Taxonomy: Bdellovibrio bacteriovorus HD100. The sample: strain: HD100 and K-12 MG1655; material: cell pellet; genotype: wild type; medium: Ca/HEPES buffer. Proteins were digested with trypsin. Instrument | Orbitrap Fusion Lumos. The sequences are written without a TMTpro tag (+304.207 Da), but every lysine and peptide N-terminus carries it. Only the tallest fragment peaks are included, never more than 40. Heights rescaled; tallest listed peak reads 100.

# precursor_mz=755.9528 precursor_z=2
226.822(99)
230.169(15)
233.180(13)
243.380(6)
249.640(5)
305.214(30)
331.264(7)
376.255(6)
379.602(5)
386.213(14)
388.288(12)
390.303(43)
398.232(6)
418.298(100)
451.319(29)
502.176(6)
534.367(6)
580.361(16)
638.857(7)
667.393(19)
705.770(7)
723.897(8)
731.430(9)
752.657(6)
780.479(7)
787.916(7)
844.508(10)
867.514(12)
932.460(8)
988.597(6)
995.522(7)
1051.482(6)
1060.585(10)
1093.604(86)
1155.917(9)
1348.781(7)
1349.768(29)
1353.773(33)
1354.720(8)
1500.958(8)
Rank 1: LPESLSEK
Chance of being right: 0.99
Not ruled out: none
Calculated mass: 1509.8900 Da | Mass error: +0.7 ppm | Share of listed intensity explained: 51% | Bonds covered: 6 of 7 | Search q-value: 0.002 | Protein: Glycosyltransferase (Bd0713, Q6MPX5) | Order not shown by the fragments: P2-E3
Assignments: 305.21 tag ion; 390.30 a1; 418.30 b1; 451.32 y1; 580.36 y2; 667.39 y3; 731.43 b4; 780.48 y4; 844.51 b5; 867.51 y5; 1060.59 b7; 1093.60 y7